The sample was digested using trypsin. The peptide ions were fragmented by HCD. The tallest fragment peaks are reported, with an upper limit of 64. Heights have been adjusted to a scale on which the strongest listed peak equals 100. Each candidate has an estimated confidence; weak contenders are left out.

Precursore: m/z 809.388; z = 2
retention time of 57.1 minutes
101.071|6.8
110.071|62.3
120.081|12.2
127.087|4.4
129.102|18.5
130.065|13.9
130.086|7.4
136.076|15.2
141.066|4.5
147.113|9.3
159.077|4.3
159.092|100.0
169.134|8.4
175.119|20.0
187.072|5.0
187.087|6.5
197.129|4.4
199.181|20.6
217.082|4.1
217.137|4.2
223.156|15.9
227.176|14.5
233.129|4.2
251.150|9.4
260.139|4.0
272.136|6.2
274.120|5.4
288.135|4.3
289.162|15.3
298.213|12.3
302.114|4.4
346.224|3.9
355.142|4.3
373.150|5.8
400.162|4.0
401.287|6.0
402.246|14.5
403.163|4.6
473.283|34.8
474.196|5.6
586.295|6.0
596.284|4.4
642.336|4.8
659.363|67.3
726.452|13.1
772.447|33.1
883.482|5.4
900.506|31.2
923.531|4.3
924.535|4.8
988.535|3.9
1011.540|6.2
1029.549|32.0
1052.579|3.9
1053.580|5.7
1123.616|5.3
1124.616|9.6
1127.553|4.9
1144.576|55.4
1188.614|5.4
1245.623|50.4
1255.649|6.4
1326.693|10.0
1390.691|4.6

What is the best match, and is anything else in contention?
ADWTDEQIWALNR
Confidence: confident

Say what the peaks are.
175.119 y1; 289.162 y2; 402.246 y3; 473.283 y4; 659.363 y5; 772.447 y6; 900.506 y7; 1029.549 y8; 1144.576 y9; 1245.623 y10; 187.072 b2; 373.150 b3; 474.196 b4; 272.136 y2-17; 642.336 y5-17; 883.482 y7-17; 1011.540 y8-18; 1127.553 y9-17; 355.142 b3-18; 159.077 a2; 217.082 int. TD; 260.139 int. WT-28; 274.120 int. DW-28; 288.135 int. WT; 302.114 int. DW; 403.163 int. DWT; 101.071 imm. Q; 159.092 imm. W

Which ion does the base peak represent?
Peak at m/z 159.092, assigned imm. W: the immonium ion of tryptophan.

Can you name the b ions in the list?
b2, b3 and b4.

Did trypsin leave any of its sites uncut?
Count: 0.

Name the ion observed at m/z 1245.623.
mz=1245.623; ion=y10; description=the last 10 residues (TDEQIWALNR), charge 1+